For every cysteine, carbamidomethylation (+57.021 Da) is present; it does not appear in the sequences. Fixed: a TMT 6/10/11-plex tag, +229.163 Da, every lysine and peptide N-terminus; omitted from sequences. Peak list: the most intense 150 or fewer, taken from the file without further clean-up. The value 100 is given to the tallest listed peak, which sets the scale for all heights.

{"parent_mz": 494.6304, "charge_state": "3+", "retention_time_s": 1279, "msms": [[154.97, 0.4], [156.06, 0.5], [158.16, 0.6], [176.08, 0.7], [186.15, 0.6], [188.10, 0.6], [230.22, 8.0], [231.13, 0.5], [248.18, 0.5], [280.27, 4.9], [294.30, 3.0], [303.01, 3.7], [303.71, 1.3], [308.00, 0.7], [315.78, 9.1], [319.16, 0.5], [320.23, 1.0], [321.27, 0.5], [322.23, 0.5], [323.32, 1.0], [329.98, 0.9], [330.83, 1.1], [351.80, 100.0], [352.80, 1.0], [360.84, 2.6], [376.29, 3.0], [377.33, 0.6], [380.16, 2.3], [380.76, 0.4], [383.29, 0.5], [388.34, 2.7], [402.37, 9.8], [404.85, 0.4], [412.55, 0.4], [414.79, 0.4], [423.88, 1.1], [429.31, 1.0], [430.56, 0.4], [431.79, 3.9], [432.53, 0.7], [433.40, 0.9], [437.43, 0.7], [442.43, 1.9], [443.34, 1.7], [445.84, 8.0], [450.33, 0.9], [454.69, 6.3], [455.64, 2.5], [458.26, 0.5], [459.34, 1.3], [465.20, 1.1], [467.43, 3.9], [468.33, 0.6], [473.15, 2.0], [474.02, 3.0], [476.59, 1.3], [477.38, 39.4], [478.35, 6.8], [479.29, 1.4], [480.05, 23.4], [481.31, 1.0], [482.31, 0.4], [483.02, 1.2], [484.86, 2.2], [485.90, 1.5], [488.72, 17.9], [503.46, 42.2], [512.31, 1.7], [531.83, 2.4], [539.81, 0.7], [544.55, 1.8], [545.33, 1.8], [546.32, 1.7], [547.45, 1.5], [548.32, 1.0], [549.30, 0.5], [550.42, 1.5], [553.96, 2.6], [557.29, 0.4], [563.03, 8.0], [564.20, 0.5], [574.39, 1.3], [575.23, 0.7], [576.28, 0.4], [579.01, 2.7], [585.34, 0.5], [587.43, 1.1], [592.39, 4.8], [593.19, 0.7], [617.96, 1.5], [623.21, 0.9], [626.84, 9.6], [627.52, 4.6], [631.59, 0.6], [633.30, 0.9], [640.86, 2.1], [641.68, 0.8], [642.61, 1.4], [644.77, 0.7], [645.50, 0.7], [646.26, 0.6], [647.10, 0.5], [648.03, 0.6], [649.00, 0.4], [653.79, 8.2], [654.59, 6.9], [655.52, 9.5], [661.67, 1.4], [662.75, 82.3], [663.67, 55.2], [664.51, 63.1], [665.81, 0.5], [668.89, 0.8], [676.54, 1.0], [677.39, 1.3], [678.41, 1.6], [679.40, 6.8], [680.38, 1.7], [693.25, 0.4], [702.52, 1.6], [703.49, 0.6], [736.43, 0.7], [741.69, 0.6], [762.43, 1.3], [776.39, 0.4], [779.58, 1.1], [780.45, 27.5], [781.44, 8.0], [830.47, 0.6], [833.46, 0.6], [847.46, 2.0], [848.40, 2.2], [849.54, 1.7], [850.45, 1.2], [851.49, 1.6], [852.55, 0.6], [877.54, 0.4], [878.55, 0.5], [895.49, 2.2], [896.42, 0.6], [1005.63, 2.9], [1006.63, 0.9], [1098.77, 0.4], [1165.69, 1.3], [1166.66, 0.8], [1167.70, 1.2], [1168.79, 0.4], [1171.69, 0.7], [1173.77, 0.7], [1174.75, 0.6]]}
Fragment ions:
294.30  b1^2
351.80  b2^2
376.29  y1
377.33  y1 M+1
402.37  b3^2
445.84  b4^2
477.38  y2
478.35  y2 M+1
488.72  parent-H2O^3
503.46  b5^2
553.96  b6^2
592.39  y3
679.40  y4
680.38  y4 M+1
780.45  y5
781.44  y5 M+1
895.49  y6
896.42  y6 M+1
1005.63  b5
1006.63  b5 M+1
Peptide: KDTSDTK, confident
PTMs: only the fixed ones; Calculated mass: 1480.8706 Da; Precursor mass error: -0.8 ppm; Share of listed intensity explained: 40%; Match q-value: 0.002; Observed mass: 1480.869 Da

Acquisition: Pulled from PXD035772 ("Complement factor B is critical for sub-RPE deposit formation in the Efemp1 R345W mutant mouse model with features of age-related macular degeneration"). Taxonomy: Mus musculus. The study tests whether alternative complement pathway factor B (Cfb) is needed for sub-RPE deposit formation in Efemp1 R345W knock-in mice, a model with features of age-related macular degeneration. Eye proteomes from aged mice of different genotypes were compared by TMT11 multiplexed quantitative proteomics. All runs are fractions of one pooled labelled sample. Proteolysis: trypsin. The instrument was Orbitrap Fusion Lumos, and the fragmentation method was CID. MS2 resolution: low (0.5 m/z tolerance).